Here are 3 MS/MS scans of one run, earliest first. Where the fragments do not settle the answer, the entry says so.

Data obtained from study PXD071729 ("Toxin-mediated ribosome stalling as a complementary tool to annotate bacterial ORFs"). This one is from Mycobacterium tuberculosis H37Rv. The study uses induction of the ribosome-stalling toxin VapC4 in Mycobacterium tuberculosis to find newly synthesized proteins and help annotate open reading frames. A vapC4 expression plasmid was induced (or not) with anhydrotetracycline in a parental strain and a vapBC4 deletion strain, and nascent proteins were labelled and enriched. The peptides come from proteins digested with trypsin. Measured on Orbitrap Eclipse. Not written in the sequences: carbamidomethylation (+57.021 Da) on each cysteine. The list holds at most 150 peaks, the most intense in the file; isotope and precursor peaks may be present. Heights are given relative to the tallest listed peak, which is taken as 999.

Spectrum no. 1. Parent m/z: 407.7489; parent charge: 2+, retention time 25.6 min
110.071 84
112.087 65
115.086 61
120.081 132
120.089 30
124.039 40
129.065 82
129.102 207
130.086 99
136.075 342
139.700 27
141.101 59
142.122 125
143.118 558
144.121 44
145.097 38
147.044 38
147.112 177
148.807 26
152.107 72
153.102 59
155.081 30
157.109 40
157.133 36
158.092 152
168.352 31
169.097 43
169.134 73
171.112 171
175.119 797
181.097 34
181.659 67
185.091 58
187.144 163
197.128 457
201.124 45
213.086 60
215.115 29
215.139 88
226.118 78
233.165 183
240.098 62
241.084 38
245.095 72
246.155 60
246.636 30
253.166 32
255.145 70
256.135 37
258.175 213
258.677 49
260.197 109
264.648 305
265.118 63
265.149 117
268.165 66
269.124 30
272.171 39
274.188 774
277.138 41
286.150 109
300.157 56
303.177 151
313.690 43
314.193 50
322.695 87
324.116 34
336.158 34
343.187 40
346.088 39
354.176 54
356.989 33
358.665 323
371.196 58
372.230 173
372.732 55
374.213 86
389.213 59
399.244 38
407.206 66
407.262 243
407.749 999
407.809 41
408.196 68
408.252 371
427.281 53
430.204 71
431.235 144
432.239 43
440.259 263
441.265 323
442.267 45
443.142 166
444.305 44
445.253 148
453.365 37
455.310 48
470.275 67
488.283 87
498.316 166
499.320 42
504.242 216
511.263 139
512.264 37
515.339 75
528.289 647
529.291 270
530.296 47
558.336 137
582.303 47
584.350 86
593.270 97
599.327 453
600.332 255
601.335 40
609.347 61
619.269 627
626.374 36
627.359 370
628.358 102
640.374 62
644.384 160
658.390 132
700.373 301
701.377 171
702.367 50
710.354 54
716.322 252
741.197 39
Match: AVEALRR 55%
Fragment ions: {"407.749": "precursor++", "175.119": "y1", "143.118": "a2", "408.252": "precursor++ isotope", "627.359": "y5-NH3", "258.175": "y4++", "372.230": "y6++", "171.112": "b2", "498.316": "y4-NH3", "644.384": "y5", "158.092": "y1-NH3", "628.358": "y5-NH3 isotope", "322.695": "y5++", "515.339": "y4", "470.275": "internal EALR", "112.087": "immonium R-NH3", "640.374": "b6", "153.102": "b2-H2O", "371.196": "b4", "300.157": "b3", "372.732": "y6++ isotope", "427.281": "y3-NH3", "314.193": "y2-NH3", "258.677": "y4++ isotope", "144.121": "a2 isotope", "444.305": "y3", "313.690": "y5-H2O++", "499.320": "y4-NH3 isotope", "157.109": "y1-H2O", "626.374": "y5-H2O"}
Probably mixed in: LTAPQQR (2+), giving b2 215.139, y2 303.177, y3 431.235, y4 528.289, y5 599.327, y6 700.373

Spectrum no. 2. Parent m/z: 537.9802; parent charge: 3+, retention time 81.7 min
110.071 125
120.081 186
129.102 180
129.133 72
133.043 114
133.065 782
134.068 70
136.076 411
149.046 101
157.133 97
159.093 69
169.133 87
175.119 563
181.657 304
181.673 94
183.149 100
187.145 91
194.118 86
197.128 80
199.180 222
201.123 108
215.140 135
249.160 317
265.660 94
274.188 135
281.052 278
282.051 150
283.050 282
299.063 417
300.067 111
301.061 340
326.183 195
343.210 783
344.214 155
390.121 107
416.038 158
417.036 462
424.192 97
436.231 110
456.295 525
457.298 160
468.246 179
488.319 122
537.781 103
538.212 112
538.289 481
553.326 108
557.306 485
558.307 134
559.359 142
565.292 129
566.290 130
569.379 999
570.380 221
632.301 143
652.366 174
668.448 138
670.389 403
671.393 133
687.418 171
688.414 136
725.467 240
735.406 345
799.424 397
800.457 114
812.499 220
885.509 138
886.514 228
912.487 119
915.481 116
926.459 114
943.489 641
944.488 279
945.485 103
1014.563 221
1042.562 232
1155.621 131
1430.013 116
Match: no peptide assigned

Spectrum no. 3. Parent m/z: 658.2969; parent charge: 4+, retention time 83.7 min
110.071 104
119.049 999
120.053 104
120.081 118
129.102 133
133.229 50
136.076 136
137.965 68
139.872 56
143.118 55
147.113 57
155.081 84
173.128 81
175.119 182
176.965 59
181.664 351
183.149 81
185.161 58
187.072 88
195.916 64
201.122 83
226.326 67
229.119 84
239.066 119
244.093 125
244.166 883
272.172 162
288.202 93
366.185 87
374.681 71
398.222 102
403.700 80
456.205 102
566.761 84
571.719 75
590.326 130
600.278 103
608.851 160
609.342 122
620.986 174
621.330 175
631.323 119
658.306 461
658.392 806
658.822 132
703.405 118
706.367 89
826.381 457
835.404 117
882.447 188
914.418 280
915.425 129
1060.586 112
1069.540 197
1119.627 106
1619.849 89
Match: LFHWSNEMTGNEDPEYAHIDPK 90%
Fragment ions: {"244.166": "y2", "914.418": "b7", "1069.540": "y9", "136.076": "immonium Y", "129.102": "y1-H2O", "915.425": "b7 isotope", "609.342": "y5", "120.081": "immonium F", "110.071": "immonium H", "398.222": "b3", "147.113": "y1"}